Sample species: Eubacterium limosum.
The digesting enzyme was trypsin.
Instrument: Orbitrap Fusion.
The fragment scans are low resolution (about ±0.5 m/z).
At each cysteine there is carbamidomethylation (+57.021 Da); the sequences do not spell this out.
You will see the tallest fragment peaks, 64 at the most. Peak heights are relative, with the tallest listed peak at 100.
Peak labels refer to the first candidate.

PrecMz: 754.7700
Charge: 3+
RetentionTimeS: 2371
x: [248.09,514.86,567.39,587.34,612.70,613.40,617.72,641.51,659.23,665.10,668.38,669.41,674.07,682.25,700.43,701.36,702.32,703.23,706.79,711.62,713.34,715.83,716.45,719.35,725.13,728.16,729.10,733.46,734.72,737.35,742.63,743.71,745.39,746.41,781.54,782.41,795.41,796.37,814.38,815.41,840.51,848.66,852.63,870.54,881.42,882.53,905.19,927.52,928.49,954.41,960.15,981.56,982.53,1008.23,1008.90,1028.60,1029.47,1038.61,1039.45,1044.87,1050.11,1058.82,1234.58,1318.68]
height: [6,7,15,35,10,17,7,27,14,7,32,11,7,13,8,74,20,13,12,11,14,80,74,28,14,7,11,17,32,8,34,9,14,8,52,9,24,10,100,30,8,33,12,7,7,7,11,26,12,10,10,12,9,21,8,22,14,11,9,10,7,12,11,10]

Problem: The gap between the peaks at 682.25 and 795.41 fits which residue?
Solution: The gap amounts to 113.16; the matching residue is leucine or isoleucine (L/I) at residue mass 113.08.

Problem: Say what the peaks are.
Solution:
y2 +TK 248.09
y5 +PEI 587.34
y6 +N 701.36
y7 +I 814.38
y8 +L 927.52
y9 +T 1028.60
y9++ 514.86
y11++ +PV 612.70
y12++ +G 641.51
y14++ +GE 734.72
y16++ +DI 848.66
y17++ +I 905.19
y18++ +V 954.41
b5 567.39
b6 +D 682.25
b7 +I 795.41
b8 +G 852.63
b9 +E 981.56
b10 +G 1038.61
b12 +PV 1234.58
b12++ 617.72
b13++ +T 668.38
b14++ +L 725.13
b15++ +I 781.54
b19++ 1008.23
b13-NH3 1318.68
b14-H2O++ 715.83
b20++ or y20-H2O++ 1058.82
y6 iso1 702.32
b7 iso1 796.37
y7 iso1 815.41
y8 iso1 928.49
y9 iso1 1029.47
b10 iso1 1039.45

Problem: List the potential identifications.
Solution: QLIVIDIGEGPVTLINPEITK (prob. 99%)